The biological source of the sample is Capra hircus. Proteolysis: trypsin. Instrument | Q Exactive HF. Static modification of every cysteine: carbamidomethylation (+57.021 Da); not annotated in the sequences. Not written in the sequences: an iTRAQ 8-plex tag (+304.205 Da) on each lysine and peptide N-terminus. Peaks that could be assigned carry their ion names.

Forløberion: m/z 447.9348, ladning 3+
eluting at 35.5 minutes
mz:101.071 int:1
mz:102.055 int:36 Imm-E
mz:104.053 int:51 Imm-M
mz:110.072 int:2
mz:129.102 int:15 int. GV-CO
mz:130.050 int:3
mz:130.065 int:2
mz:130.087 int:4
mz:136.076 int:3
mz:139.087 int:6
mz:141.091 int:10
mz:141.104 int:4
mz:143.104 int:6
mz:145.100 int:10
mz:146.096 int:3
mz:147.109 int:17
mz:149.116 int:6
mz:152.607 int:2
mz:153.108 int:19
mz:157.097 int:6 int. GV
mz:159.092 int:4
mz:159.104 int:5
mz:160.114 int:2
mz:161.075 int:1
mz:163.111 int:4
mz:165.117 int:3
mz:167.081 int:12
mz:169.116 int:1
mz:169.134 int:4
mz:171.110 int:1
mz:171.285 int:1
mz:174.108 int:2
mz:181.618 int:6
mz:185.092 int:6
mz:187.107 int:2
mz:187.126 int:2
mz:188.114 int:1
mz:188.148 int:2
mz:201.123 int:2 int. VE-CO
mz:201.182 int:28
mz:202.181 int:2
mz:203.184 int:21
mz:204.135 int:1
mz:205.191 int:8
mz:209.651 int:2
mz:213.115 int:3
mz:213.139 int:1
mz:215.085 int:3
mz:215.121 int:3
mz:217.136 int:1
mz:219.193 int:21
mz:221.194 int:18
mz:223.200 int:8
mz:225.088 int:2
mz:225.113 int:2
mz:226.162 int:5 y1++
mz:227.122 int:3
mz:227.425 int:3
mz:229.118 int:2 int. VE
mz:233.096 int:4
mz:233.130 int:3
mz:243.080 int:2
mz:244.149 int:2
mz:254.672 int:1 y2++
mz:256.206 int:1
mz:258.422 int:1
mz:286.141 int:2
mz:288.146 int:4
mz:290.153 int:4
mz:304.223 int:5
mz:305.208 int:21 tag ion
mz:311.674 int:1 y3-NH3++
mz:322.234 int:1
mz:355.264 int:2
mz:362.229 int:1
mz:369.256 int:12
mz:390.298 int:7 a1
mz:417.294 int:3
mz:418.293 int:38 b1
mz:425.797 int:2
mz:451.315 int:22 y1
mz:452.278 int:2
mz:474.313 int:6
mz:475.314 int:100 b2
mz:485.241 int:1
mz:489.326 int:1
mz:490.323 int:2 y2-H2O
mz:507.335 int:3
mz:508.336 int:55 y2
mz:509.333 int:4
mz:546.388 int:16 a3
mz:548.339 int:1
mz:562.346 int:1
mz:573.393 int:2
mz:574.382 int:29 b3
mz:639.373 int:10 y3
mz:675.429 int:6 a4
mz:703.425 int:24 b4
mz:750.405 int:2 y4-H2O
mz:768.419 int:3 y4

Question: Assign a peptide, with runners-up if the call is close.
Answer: {"LGVEMGK": "98%"}

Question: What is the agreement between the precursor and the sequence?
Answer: The error is -9.0 ppm relative to the theoretical m/z of 447.9389.